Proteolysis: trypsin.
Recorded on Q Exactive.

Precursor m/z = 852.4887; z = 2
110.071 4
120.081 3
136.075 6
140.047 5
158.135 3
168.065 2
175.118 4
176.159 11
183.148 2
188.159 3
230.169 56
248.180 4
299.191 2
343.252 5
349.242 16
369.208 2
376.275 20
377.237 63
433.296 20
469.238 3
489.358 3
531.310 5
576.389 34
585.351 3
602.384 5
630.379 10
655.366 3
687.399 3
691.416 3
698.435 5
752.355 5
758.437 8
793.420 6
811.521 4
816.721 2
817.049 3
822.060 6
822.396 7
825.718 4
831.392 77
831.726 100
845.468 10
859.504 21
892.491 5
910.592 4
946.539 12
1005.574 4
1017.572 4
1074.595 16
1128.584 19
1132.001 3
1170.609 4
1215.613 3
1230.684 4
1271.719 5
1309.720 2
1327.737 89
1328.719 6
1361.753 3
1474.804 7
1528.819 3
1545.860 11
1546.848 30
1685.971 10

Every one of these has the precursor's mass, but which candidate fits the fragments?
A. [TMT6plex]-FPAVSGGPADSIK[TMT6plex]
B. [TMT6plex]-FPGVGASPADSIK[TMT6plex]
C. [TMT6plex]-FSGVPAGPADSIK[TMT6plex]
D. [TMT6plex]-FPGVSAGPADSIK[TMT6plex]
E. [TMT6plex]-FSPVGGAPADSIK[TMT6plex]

B fits best.

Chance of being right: 0.99
Peak assignments: {"120.08": "immonium F", "230.17": "cleaved tag", "349.24": "a1", "376.28": "y1", "377.24": "b1", "469.24": "internal PGVGAS", "489.36": "y2", "531.31": "b3", "576.39": "y3", "602.38": "a4", "630.38": "b4", "655.37": "y12-H2O++", "687.40": "b5", "691.42": "y4", "758.44": "b6", "845.47": "b7", "859.50": "y6", "946.54": "y7", "1017.57": "y8", "1074.60": "y9", "1128.58": "b10", "1215.61": "b11", "1230.68": "y11", "1309.72": "y12-H2O", "1327.74": "y12"}